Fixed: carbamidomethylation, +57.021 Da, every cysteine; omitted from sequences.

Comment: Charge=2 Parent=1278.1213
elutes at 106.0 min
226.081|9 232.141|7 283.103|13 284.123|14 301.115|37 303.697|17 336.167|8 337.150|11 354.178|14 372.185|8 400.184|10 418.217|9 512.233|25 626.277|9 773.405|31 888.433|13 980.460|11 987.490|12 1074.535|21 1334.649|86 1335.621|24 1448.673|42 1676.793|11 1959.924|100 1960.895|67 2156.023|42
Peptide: ENGVPVPADLDNPYSVDQNLWGR [very likely, 90%]
PTMs: none
Molecular formula: C112H167N31O38
Theoretical neutral mass: 2554.2088 Da
Mass error: +7.5 ppm
Intensity explained: 78%
Bonds covered: 12 of 22
Neutral mass: 2554.228 Da
Fragment annotation:
y2 +GR 232.141
y3 +W 418.217
y6 +QNL 773.405
y7 +D 888.433
y8 +V 987.490
y9 +S 1074.535
y11 +PY 1334.649
y12 +N 1448.673
y14 +LD 1676.793
y17 +PAD 1959.924
y17++ 980.460
y19 +PV 2156.023
b3 +ENG 301.115
b4 +V 400.184
b2-H2O 226.081
b3-H2O 283.103
a4 372.185
internal-PAD 284.123
internal-PADLD 512.233
internal-PADLDN 626.277

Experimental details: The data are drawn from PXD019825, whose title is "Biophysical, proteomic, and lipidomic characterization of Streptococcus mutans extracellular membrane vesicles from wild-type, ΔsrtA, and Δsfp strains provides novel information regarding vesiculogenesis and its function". Taxon: Streptococcus mutans serotype C. Conditions of this sample: material: cytoplasmic membrane; medium: Terleckyj defined medium; genotype: sfp deletion. Proteins were subjected to digestion with trypsin. Instrument | Q Exactive HF.